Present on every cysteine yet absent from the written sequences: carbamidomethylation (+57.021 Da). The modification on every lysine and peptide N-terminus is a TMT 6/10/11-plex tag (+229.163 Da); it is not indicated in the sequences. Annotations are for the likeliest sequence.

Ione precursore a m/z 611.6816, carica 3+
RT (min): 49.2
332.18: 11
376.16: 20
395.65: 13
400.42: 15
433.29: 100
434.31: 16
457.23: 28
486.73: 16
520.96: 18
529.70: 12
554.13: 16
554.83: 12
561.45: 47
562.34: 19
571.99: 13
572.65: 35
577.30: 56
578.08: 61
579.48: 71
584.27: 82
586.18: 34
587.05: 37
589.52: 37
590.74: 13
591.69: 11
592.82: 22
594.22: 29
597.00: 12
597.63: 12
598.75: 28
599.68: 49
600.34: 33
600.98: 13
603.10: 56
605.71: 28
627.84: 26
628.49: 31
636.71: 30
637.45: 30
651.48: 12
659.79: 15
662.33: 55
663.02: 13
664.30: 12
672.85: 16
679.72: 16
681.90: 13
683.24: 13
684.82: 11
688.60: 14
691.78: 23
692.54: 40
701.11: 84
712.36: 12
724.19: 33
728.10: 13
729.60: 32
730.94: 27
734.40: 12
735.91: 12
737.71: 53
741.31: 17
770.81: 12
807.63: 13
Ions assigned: 376.16 y1, 433.29 y2, 561.45 y3, 662.33 y4, 529.70 b7 2+, 586.18 b8 2+, 701.11 b10 2+, 729.60 b11 2+, 434.31 y2 13C, 562.34 y3 13C
Call: QHTFIDSLTQGK
Est. probability: 0.90
Modifications: only the fixed ones; Chemical formula: C76[13C]8H135N19[15N]2O24; Precursor error: +1.7 ppm; Matched intensity: 24%; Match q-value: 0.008; Protein match: Cytochrome P450 20A1 (Cyp20a1, Q8BKE6); Residues: 249-260; Species: Mus musculus; Precursor neutral mass: 1832.023 Da; Order not fixed by the main ion series: Q1-S7

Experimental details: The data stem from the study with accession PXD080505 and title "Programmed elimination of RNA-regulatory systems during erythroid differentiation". Organisms in this study: Homo sapiens and Mus musculus. Sample conditions: material: sorted blood reticulocytes; method: TMT multiplexed, SPS-MS3 with FAIMS; fraction: BPRP fraction 12. Proteins were digested with trypsin. Fragmentation was done with CID. The fragment scans are low resolution (about ±0.5 m/z).